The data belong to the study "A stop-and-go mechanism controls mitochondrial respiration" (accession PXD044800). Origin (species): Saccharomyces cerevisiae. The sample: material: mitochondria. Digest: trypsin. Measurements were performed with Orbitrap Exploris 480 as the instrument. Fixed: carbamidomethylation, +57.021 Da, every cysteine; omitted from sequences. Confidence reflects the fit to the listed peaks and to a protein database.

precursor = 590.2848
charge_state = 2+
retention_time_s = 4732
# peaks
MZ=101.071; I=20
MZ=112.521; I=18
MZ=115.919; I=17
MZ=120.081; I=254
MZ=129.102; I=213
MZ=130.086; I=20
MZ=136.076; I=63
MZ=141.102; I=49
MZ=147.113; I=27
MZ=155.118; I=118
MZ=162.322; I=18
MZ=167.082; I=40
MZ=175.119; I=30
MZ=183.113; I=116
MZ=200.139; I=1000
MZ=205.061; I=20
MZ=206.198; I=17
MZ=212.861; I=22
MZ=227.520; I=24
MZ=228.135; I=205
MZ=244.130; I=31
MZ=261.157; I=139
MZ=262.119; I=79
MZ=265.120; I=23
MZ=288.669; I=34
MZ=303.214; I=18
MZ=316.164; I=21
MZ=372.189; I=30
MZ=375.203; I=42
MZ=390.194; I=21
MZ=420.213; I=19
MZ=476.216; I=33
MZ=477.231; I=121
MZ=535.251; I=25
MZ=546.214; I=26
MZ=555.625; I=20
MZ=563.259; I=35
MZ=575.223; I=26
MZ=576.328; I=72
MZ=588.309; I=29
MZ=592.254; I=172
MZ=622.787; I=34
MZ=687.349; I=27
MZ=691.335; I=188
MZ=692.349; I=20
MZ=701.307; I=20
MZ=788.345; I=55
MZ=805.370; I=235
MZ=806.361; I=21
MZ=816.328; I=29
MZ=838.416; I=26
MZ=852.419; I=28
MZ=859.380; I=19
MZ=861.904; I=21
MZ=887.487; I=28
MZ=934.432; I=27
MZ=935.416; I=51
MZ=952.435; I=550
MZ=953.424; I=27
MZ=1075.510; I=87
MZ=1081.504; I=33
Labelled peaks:
y1 +K: 147.113
y2 +N: 261.157
y3 +E: 390.194
y4 +S: 477.231
y5 +D: 592.254
y6 +V: 691.335
y7 +N: 805.370
y8 +F: 952.435
b2 +NI: 228.135
b3 +F: 375.203
b5 +NV: 588.309
y1-H2O: 129.102
y1-NH3: 130.086
y2-NH3: 244.130
y3-H2O: 372.189
y5-NH3: 575.223
y7-NH3: 788.345
y8-H2O: 934.432
y8-NH3: 935.416
a2: 200.139
int(FN): 262.119
int(FNVD): 476.216
immonium F: 120.081
Potential peptides:
1. NIFNVDSENK (confidence 99%)
PTMs: none
Monoisotopic mass: 1178.5568 Da
Mass error: -1.5 ppm
Explained intensity: 73%
Cleavages seen: 8 of 9
Protein's organism: Saccharomyces cerevisiae